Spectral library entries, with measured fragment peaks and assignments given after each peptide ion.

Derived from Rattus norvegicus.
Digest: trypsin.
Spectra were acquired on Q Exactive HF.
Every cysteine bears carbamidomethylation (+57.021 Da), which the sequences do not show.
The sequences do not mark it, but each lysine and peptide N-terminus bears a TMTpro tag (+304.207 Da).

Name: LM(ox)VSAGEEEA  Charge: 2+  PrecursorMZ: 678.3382
110.0713	35,
141.0659	8 = int SA-H2O,
159.0765	17 = int SA,
187.0714	38 = int GE,
201.0871	59 = y2-H2O,
213.0871	11,
230.1703	13,
231.0977	10 = int EE-CO,
241.0820	47 = int EE-H2O,
258.1086	11 = int AGE,
259.0926	32 = int EE,
305.2147	21 = tag ion,
316.1142	13 = int GEE,
323.2253	22,
330.1297	8 = y3-H2O,
390.3040	10 = a1,
418.2988	51 = b1,
451.3203	28,
501.3359	19 = b2-CH4SO,
565.3341	100 = b2,
600.4044	16 = b3-CH4SO,
636.4080	14 = a3,
664.4030	51 = b3,
687.4365	26 = b4-CH4SO,
733.4240	67 = b4-H2O,
740.4637	9,
751.4348	75 = b4,
758.4738	16 = b5-CH4SO,
776.4666	20,
794.4774	10 = a5,
804.4611	29 = b5-H2O,
815.4954	17 = b6-CH4SO,
822.4719	37 = b5,
879.4933	56 = b6,
944.5394	23 = b7-CH4SO,
1008.5364	27 = b7,
1073.5809	10 = b8-CH4SO,
1137.5802	8 = b8,
1198.7245	9,
1355.8416	8
P(correct): 0.99

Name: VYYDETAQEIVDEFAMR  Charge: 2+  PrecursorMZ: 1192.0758
138.0550	27,
168.0655	8,
175.1189	10 = y1,
186.0762	10,
204.0866	20,
230.1702	10,
233.1803	8,
274.0922	8,
305.2144	21 = tag ion,
376.2879	14 = a1,
390.3040	6,
404.2828	27 = b1,
418.2989	20,
451.3200	21,
524.2648	9 = y4,
565.3678	8,
567.3452	12 = b2,
637.4078	6,
653.3077	37 = y5,
694.4493	7,
704.4631	16,
768.3323	6 = y6,
845.4354	14 = b4,
921.5776	7,
974.4767	6 = b5,
980.4873	10 = y8,
1034.6620	7,
1308.6243	7 = y11,
1347.6639	7,
1403.6625	7 = b9,
1409.6733	12 = y12,
1538.7144	24 = y13,
1653.7419	8 = y14,
1816.8048	8 = y15,
1979.8669	19 = y16,
2221.9880	23,
2226.0068	17,
2365.1077	7,
2382.1389	100,
2382.3157	23
P(correct): 0.99

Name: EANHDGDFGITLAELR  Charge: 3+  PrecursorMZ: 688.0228
110.0712	100 = H immonium,
175.1188	19 = y1,
253.0933	8 = int HD,
288.2030	30 = y2,
400.2210	7 = y3-NH3,
434.2568	14 = b1,
488.2825	11 = y4,
505.2939	16 = b2,
513.2336	6 = b7-H2O 2+,
522.3199	9,
591.3421	12 = a3,
601.3665	15 = y5,
619.3372	89 = b3,
702.4144	50 = y6,
711.3738	8,
728.4011	16 = a4,
739.3688	7 = b4-NH3,
756.3958	22 = b4,
815.4982	17 = y7,
854.3954	12 = b5-NH3,
871.4224	42 = b5,
872.5195	67 = y8,
928.4440	15 = b6,
1019.5882	64 = y9,
1026.4445	22 = b7-NH3,
1043.4709	71 = b7,
1134.6152	17 = y10,
1162.5446	14 = a8,
1190.5396	10 = b8,
1191.6365	67 = y11,
1229.5394	13 = b9-H2O,
1247.5608	41 = b9,
1288.6512	6 = y12-H2O,
1306.6642	50 = y12,
1360.6453	6 = b10,
1443.6814	15 = b11-H2O,
1884.8972	8,
1900.9135	6,
1904.9257	8,
2062.0532	6 = parent
P(correct): 0.99

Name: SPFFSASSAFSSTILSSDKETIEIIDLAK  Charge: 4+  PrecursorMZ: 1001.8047
120.0808	20 = F immonium,
138.0550	15,
204.0868	14,
392.2468	16 = b1,
451.3202	81 = y1,
522.3573	72 = y2,
548.3728	16,
635.4410	31 = y3,
636.3689	23 = b3,
750.4687	56 = y4,
783.4367	37 = b4,
852.4583	18 = b5-H2O,
863.5527	33 = y5,
870.4679	26 = b5,
888.5130	15,
923.4946	45 = b6-H2O,
941.5059	43 = b6,
1010.5278	14 = b7-H2O,
1028.5378	39 = b7,
1065.5776	11,
1079.5483	34,
1097.5594	27 = b8-H2O,
1105.6799	12 = y7,
1115.5695	14 = b8,
1168.5964	100 = b9-H2O,
1186.6063	49 = b9,
1194.6180	18,
1307.7029	24,
1333.6746	54 = b10,
1348.7821	12,
1420.7074	40 = b11,
1572.7661	16,
1590.7760	21 = b13-H2O,
1703.8655	23 = b14-H2O,
2083.2166	13 = y13,
2170.2512	25 = y14,
2283.3320	30 = y15,
2685.3945	12 = b20,
3002.5964	37,
3028.5645	12 = b23
P(correct): 0.99